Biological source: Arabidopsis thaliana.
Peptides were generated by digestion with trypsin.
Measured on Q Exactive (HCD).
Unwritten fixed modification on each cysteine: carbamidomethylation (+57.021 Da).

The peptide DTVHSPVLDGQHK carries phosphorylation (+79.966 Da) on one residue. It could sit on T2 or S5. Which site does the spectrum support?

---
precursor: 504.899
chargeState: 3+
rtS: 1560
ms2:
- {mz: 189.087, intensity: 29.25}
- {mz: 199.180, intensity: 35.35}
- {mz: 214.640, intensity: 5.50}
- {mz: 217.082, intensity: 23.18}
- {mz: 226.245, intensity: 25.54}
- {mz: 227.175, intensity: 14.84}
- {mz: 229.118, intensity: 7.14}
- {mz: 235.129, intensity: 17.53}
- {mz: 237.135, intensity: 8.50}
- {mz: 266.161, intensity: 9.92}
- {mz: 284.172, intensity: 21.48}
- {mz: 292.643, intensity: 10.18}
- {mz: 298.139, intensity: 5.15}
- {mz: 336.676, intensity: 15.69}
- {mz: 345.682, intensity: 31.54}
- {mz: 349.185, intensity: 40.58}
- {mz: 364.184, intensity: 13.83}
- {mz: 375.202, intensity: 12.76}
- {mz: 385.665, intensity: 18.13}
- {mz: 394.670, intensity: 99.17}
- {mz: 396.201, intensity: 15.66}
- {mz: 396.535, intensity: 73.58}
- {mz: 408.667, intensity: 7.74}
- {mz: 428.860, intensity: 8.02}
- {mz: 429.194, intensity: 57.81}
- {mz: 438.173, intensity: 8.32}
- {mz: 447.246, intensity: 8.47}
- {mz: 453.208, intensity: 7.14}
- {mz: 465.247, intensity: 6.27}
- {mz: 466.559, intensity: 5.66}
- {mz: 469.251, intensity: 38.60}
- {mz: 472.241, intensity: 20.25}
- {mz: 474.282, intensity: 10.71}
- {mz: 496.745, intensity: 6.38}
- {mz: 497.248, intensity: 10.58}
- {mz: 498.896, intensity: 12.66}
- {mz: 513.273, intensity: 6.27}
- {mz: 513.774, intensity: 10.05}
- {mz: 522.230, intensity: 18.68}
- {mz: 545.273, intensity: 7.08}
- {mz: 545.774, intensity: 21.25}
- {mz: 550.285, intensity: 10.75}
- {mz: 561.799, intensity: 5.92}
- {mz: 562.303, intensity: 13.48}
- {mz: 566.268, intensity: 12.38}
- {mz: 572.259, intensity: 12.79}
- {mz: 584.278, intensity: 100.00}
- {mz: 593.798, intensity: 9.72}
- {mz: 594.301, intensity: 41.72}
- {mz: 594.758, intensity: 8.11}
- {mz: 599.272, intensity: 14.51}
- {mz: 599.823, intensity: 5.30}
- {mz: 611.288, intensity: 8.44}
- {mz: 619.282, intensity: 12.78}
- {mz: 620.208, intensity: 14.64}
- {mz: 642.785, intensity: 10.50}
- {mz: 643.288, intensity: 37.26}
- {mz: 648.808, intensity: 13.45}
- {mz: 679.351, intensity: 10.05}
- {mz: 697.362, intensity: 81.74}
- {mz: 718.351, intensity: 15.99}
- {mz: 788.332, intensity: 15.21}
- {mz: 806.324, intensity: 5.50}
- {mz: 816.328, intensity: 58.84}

The location is S5: DTVHS[Phospho]PVLDGQHK. The evidence from b2 at 217.082, y10++ at 599.272 and y11++ at 648.808 fits S5 and not T2.

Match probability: 0.99
Assigned peaks: 189.087 = a2, 217.082 = b2, 229.118 = int LD, 235.129 = y4++, 237.135 = int VH, 266.161 = y2-H2O, 284.172 = y2, 292.643 = y5++, 298.139 = b3-H2O, 349.185 = y6++, 408.667 = b7++, 438.173 = int DGQH, 447.246 = y8++, 453.208 = b4, 466.559 = y12+++, 469.251 = y4, 472.241 = parent-H3PO4+++, 498.896 = parent-H2O+++, 522.230 = b5-H3PO4, 550.285 = y10-H3PO4++, 566.268 = y5-H2O, 584.278 = y5, 599.272 = y10++, 599.823 = y11-H3PO4++, 619.282 = b6-H3PO4, 620.208 = b5, 648.808 = y11++, 679.351 = y6-H2O, 697.362 = y6, 718.351 = b7-H3PO4, 788.332 = a7, 816.328 = b7